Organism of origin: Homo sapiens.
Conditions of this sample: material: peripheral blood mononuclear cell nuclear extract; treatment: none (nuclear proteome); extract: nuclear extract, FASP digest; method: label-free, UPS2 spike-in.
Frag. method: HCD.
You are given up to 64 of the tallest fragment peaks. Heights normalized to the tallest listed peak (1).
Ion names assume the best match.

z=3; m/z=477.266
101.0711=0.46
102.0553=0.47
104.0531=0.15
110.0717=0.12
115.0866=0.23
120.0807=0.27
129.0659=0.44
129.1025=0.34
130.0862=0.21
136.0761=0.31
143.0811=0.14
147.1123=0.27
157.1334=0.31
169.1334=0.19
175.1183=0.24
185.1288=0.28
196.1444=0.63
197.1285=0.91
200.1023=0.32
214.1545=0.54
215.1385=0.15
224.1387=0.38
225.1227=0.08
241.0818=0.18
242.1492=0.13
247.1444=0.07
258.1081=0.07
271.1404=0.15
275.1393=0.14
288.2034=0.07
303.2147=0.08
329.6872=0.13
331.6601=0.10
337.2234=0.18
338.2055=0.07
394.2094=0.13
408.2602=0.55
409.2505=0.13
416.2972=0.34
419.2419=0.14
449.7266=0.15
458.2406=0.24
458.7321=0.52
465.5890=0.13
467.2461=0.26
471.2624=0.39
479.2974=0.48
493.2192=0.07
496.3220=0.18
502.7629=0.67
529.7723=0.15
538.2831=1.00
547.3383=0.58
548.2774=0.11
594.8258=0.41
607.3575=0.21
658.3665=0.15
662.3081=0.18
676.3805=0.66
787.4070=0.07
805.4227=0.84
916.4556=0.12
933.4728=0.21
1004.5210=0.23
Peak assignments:
ion	m/z
a1	101.07
E immonium	102.06
M immonium	104.05
AA-CO internal	115.09
y1-H2O	129.10
y1-NH3	130.09
AA internal	143.08
y1	147.11
IA-CO internal	157.13
IA internal	185.13
AQ internal	200.10
a2	214.15
b2-H2O	224.14
b2-NH3	225.12
b2	242.15
QE internal	258.11
AAQ internal	271.14
y2	303.21
y5-H2O^2	329.69
b3-H2O	337.22
b3-NH3	338.21
y6-H2O^2	394.21
b4-H2O	408.26
b4-NH3	409.25
y3	416.30
y7-H2O^2	458.24
y7-NH3^2	458.73
y7^2	467.25
prec-H2O^3	471.26
b5-H2O	479.30
y8^2	502.76
y9-NH3^2	529.77
y9^2	538.28
y4	547.34
y10^2	594.83
b6-H2O	607.36
y5-H2O	658.37
y5	676.38
y6-H2O	787.41
y6	805.42
y7-NH3	916.46
y7	933.47
y8	1004.52
Peptide call: QIIAAQEEMLRK
Estimated confidence: almost certain, 99%
Runners-up: none
PTMs: none
Molecular formula: C61H108N18O19S
Calculated mass: 1428.7759 Da
Source protein: Talin-1 (TLN1, Q9Y490)
Protein positions: 2500-2511
Measured neutral mass: 1428.776 Da
Order taken from the database: Q1-I2